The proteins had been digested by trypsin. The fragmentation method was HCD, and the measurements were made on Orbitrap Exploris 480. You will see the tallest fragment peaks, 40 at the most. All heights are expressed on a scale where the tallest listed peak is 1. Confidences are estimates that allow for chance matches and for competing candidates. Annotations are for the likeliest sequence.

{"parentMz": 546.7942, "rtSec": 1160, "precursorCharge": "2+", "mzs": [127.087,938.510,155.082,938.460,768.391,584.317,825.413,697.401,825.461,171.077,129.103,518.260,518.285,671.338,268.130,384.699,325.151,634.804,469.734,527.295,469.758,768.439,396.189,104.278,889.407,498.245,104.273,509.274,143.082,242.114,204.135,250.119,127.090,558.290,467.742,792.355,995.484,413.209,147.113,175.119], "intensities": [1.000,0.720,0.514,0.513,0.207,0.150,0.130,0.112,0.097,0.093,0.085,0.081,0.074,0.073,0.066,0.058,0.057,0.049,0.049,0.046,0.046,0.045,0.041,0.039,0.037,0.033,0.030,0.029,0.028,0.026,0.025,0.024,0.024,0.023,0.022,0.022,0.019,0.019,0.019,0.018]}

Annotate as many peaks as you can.
127.087 = a2, 938.510 = y10, 155.082 = b2, 584.317 = y6, 697.401 = y7, 825.461 = y9, 171.077 = internal P[+15.9949]G, 518.285 = y11++, 268.130 = b3, 325.151 = b4, 527.295 = y5, 469.758 = y10++, 768.439 = y8, 396.189 = b5, 509.274 = b6, 143.082 = internal P[+15.9949]G-CO, 242.114 = internal P[+15.9949]GA, 250.119 = b3-H2O, 175.119 = y1

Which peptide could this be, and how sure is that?
GPP[+15.9949]GALGPTGPR
Assignment confidence: highly likely

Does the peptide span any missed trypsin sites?
Zero.

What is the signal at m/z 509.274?
The m/z 509.274 peak is b6, meaning the first 6 residues (GPPGAL), charge 1+.